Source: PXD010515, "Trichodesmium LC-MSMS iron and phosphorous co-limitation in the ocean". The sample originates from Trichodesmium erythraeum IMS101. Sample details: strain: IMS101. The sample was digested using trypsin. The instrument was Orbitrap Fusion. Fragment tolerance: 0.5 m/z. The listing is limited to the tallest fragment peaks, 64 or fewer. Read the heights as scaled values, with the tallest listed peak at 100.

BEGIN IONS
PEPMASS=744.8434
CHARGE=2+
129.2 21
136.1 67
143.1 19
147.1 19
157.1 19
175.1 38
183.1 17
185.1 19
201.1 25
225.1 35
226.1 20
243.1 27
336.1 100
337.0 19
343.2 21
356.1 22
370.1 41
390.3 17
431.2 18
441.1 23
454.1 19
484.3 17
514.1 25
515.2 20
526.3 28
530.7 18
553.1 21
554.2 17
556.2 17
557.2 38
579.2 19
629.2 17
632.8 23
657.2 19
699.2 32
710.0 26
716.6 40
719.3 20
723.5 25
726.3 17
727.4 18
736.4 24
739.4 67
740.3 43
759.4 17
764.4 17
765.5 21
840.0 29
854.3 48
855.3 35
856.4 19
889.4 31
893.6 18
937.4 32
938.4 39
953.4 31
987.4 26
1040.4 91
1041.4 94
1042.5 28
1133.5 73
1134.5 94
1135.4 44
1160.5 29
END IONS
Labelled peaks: 175.1 (y1 +R) | 579.2 (y5) | 739.4 (y6 +C(+57.02)) | 370.1 (y6++) | 854.3 (y7 +D) | 953.4 (y8 +V) | 1040.4 (y9 +S) | 336.1 (b3 +YGD) | 157.1 (y1-H2O) | 431.2 (b4-H2O)
Shortlist:
  YGDISVDC(+57.02)AYGLR 99%
Molecular formula: C64H97N17O22S
Explained intensity: 23%
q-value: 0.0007
Organism: Trichodesmium erythraeum